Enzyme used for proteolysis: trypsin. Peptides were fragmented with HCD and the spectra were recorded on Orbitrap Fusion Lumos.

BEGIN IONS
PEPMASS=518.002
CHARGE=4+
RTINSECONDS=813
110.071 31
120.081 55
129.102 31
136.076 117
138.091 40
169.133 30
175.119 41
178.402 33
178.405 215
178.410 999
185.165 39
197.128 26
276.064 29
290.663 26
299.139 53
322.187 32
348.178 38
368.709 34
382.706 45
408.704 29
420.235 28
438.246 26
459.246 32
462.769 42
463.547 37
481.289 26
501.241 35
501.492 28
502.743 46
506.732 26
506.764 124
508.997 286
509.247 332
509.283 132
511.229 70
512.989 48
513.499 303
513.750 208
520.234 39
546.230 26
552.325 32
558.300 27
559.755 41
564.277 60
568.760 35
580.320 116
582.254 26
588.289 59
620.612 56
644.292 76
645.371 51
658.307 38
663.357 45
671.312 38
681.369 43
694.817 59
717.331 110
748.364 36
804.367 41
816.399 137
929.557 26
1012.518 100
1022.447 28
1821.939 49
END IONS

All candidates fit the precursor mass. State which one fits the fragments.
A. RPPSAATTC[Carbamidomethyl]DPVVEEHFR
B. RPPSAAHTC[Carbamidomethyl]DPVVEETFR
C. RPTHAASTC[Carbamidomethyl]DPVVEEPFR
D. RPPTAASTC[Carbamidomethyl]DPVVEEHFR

Answer: A
In terms of matched b and y ions, the counts are 18 for A, 6 for B, 2 for C and 14 for D.

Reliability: near certain
What each peak is:
175.119 y1
322.187 y2
459.246 y3
588.289 y4
717.331 y5
816.399 y6
408.704 y6^2
1012.518 y8
506.764 y8^2
564.277 y9^2
644.292 y10^2
694.817 y11^2
463.547 y11^3
438.246 b4
509.283 b5
580.320 b6
290.663 b6^2
681.369 b7
420.235 b4-H2O
663.357 b7-H2O
382.706 b8-H2O^2
520.234 b10-H2O^2
568.760 b11-H2O^2
481.289 a5
552.325 a6
513.499 parent-H2O^4
513.750 parent-NH3^4
110.071 immonium H
120.081 immonium F